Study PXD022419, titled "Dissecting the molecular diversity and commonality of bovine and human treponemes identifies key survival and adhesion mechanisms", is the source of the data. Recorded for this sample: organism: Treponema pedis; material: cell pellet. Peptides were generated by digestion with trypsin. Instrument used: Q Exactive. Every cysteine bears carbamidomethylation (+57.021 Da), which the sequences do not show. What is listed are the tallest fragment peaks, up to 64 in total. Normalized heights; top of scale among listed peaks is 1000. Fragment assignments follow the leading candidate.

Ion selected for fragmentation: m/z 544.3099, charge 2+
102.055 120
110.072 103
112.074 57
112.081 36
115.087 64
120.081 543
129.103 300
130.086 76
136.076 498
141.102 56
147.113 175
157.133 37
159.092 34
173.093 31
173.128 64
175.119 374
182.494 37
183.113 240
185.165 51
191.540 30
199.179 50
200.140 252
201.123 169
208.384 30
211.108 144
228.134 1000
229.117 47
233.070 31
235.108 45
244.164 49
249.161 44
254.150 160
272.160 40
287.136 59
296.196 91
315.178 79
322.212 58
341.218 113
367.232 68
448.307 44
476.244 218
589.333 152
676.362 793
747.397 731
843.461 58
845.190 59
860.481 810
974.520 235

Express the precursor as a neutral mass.
1086.605 Da = 2 × (m/z − 1.00728).

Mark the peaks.
m/z 175.119: y1 +R
m/z 476.244: y4 +ATE
m/z 589.333: y5 +I
m/z 676.362: y6 +S
m/z 747.397: y7 +A
m/z 860.481: y8 +L
m/z 974.520: y9 +N
m/z 228.134: b2 +IN
m/z 341.218: b3 +L
m/z 287.136: y2-NH3
m/z 843.461: y8-NH3
m/z 211.108: b2-NH3
m/z 200.140: a2
m/z 173.093: int(AT)
m/z 173.128: int(SI-CO)
m/z 183.113: int(SI-H2O)
m/z 201.123: int(SI)
m/z 254.150: int(LAS-H2O)
m/z 272.160: int(LAS)
m/z 102.055: immonium E

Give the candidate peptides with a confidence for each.
INLASIATER
How sure: high, 99%

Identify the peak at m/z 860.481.
mz=860.481; ion=y8; description=the last 8 residues (LASIATER), charge 1+

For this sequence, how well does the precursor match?
The deviation from the calculated m/z of 544.3089 is +1.8 ppm.

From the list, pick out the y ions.
y1, y4, y5, y6, y7, y8 and y9.